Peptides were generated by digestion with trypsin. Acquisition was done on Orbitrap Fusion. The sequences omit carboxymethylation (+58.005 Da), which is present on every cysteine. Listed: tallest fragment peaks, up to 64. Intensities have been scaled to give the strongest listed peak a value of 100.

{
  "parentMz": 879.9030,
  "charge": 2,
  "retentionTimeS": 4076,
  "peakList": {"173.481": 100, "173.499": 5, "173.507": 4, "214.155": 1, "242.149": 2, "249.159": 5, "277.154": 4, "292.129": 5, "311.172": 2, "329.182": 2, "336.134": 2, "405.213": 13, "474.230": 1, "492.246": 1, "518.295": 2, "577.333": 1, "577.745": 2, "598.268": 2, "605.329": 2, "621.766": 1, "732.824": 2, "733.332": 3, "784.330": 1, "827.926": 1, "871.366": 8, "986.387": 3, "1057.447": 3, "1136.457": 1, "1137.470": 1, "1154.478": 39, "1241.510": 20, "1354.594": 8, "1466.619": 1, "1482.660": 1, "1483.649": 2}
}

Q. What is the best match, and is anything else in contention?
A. LYQLSPADSGEYVCR (confident, 99%)

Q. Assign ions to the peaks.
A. 214.16 -> int. QL-28, 242.15 -> int. QL, 249.16 -> a2, 277.15 -> b2, 292.13 -> int. YQ, 311.17 -> int. QLS-18, 329.18 -> int. QLS, 336.13 -> y2, 405.21 -> b3, 492.25 -> int. YQLS, 518.30 -> b4, 577.33 -> a5, 577.75 -> y10^2+, 598.27 -> y4, 605.33 -> b5, 732.82 -> y13-18^2+, 733.33 -> y13-18^2+ isotope, 784.33 -> y6, 871.37 -> y7, 986.39 -> y8, 1154.48 -> y10, 1241.51 -> y11, 1354.59 -> y12, 1482.66 -> y13

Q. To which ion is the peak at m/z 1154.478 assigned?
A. You are looking at y10 at m/z 1154.478, which corresponds to the last 10 residues (PADSGEYVCR), charge 1+.

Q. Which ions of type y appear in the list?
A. y2, y4, y6, y7, y8, y10, y11, y12 and y13.

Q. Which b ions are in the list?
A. b2, b3, b4 and b5.